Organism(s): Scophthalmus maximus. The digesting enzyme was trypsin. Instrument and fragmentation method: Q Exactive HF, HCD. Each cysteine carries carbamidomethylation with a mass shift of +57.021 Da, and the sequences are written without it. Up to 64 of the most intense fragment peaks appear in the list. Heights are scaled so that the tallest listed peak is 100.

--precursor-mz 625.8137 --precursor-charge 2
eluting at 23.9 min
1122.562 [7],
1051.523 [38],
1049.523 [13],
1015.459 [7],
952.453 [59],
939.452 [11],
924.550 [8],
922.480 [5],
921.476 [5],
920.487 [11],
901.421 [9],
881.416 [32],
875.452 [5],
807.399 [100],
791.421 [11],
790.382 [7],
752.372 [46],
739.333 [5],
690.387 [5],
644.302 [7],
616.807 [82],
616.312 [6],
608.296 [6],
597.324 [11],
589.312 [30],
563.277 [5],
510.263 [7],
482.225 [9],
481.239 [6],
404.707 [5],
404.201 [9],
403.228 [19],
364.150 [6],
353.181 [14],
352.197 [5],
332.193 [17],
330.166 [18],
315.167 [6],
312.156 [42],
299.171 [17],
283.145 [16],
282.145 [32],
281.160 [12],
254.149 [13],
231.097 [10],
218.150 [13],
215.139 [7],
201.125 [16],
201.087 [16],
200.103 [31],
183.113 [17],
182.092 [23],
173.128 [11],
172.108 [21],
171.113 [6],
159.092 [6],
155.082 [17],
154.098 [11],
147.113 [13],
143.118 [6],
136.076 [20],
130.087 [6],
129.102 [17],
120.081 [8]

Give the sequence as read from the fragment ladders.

The precursor, m/z 625.8137 with charge state 2+, has neutral mass 1249.613 Da.

y series from the C-terminal end, starting value H2O + H+ (19.018):
y1 147.113: +128.095 = K
y2 218.150: +71.037 = A
y3 332.193: +114.043 = N
y4 403.228: +71.035 = A
y5 589.312: +186.084 = W
y6 752.372: +163.060 = Y
y7 881.416: +129.044 = E
y8 952.453: +71.037 = A
y9 1051.523: +99.070 = V
y10 1122.562: +71.039 = A
From the last y ion up to MH+: 128.06 = Q

b ladder, read from the N-terminal end, beginning with a proton (1.007):
b2 200.103: +199.096 = maybe A + Q; order not shown
b3 299.171: +99.068 = V

Assigned peptide QAVAEYWANAK, theoretical mass 1249.609 Da.

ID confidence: secure
Fragment annotation: y1-H2O+ = 129.102; y1-NH3+ = 130.087; imm. Y = 136.076; int. AV-CO = 143.118; y1+ = 147.113; imm. W = 159.092; int. AV = 171.113; a2+ = 172.108; b2-H2O+ = 182.092; b2+ = 200.103; int. AE = 201.087; y2-NH3+ = 201.125; y2+ = 218.150; b3-H2O+ = 281.160; b3-NH3+ = 282.145; b3+ = 299.171; y3-NH3+ = 315.167; y3+ = 332.193; b4-H2O+ = 352.197; b4-NH3+ = 353.181; int. AEY = 364.150; y4+ = 403.228; b5-H2O+ = 481.239; b5-NH3+ = 482.225; y5+ = 589.312; parent-H2O++ = 616.807; b6-H2O+ = 644.302; y6+ = 752.372; y7+ = 881.416; b8-H2O+ = 901.421; y8+ = 952.453; b9-H2O+ = 1015.459; y9+ = 1051.523; y10+ = 1122.562